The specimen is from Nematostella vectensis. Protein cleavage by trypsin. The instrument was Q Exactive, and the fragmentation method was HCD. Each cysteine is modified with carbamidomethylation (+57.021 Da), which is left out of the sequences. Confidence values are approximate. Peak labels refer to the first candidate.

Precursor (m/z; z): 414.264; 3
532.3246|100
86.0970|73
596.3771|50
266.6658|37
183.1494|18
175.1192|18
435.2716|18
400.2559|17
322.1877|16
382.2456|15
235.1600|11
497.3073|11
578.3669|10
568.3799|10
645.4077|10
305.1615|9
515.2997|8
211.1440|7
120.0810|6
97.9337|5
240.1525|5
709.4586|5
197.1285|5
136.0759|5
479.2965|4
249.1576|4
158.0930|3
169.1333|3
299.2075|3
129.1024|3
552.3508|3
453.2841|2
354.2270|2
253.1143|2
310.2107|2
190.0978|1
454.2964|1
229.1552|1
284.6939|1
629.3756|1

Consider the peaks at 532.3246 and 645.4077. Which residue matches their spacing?
The two peaks differ by 113.0831; this matches leucine or isoleucine (L/I), residue mass 113.0841.

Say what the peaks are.
175.1192 -> y1, 322.1877 -> y2, 435.2716 -> y3, 532.3246 -> y4, 266.6658 -> y4²⁺, 645.4077 -> y5, 299.2075 -> b3, 400.2559 -> b4, 497.3073 -> b5, 249.1576 -> b5²⁺, 596.3771 -> b6, 709.4586 -> b7, 158.0930 -> y1-NH3, 305.1615 -> y2-NH3, 515.2997 -> y4-NH3, 382.2456 -> b4-H2O, 479.2965 -> b5-H2O, 240.1525 -> b5-H2O²⁺, 578.3669 -> b6-H2O, 568.3799 -> a6, 169.1333 -> PV-CO internal, 183.1494 -> LP-CO internal, 197.1285 -> PV internal, 211.1440 -> LP internal, 310.2107 -> PVL internal, 86.0970 -> L/I immonium, 120.0810 -> F immonium

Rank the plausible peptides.
KGITPVLPIFR [99%]

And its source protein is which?
TOG domain-containing protein (NEMVEDRAFT_v1g168356, A7SAH1), residues 915 to 925.

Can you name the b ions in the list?
b3, b4, b5, b6 and b7.

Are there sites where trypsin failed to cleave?
Yes, 1: after K1.